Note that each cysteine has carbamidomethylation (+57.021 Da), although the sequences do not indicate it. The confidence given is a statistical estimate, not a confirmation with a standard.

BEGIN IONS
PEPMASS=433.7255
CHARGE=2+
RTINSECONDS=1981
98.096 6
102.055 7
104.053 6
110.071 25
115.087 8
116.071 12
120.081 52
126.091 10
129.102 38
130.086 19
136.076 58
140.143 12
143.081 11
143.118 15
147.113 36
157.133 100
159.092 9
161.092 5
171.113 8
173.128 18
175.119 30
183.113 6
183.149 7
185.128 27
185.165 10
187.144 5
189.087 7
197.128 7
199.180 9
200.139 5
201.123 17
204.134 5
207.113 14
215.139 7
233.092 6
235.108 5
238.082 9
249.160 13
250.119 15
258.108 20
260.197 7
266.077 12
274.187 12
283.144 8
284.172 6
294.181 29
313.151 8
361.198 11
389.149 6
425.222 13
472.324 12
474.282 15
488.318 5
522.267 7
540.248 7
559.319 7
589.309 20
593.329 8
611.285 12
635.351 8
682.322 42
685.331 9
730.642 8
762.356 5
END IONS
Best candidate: ALAADMFK
Match probability: 99%
Modified residues: none; Precursor error: -0.4 ppm; Measured neutral mass: 865.436 Da; Order not fixed by the main ion series: A1-L2
Fragment assignments: imm M 104.053, imm F 120.081, y1-H2O 129.102, y1-NH3 130.086, y1 147.113, a2 157.133, b2 185.128, internal AAD 258.108, y2 294.181, internal AADM 389.149, y3 425.222, y4 540.248, y5 611.285, y6 682.322

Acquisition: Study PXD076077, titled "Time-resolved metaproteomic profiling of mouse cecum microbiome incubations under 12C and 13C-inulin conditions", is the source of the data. Mouse cecal microbial communities were incubated anaerobically in diluted medium with inulin, either unlabeled or uniformly 13C-labeled, to trace substrate assimilation into proteins by proteomic stable isotope probing. Samples were taken over a 24-hour time course (0–24 h) with biological replicates and analysed by label-free metaproteomics. Proteins were proteolysed with trypsin. Spectra were recorded on Orbitrap Fusion using HCD fragmentation.